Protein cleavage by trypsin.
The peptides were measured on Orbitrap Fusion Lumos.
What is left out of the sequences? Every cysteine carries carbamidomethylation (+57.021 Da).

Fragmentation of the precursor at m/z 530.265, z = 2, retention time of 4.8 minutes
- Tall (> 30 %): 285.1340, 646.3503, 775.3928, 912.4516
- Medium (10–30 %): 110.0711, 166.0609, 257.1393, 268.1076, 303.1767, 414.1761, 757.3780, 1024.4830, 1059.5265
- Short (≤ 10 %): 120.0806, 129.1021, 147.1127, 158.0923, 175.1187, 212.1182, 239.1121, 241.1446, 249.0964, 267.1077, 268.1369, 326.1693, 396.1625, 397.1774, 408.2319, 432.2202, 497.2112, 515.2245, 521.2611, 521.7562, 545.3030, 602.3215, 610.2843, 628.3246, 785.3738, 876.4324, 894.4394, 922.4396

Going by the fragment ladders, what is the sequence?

Given a precursor m/z of 530.265 and a charge of 2+, the neutral mass equals 1058.515 Da.

The y series goes from the C-terminus, and its starting value is water plus a proton (19.018):
y1 175.1187: +156.1009 = R
y2 303.1767: +128.0580 = Q
y3 432.2202: +129.0435 = E
y4 545.3030: +113.0828 = L/I
y5 646.3503: +101.0473 = T
y6 775.3928: +129.0425 = E
y7 912.4516: +137.0588 = H
Last y ion to whole peptide (MH+): 147.07 = F

Beginning at a proton (1.007), read the b ions from the N-terminus:
b2 285.1340: +284.1267 = a gap that fits F + H (order open)
b3 414.1761: +129.0421 = E
b4 515.2245: +101.0484 = T

Match: FHETLEQR, calculated mass 1058.515 Da. The steps do not tell L from I, so the letters chosen there are not shown by the ladders.

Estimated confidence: firm
Peak annotations:
  175.1187 y1
  303.1767 y2
  432.2202 y3
  545.3030 y4
  646.3503 y5
  775.3928 y6
  912.4516 y7
  285.1340 b2
  414.1761 b3
  515.2245 b4
  158.0923 y1-17
  757.3780 y6-18
  894.4394 y7-18
  396.1625 b3-18
  497.2112 b4-18
  257.1393 a2
  521.2611 precursor-18^2+
  1059.5265 precursor
  239.1121 int. HE-28
  249.0964 int. HE-18
  267.1077 int. HE
  110.0711 imm(H)
  120.0806 imm(F)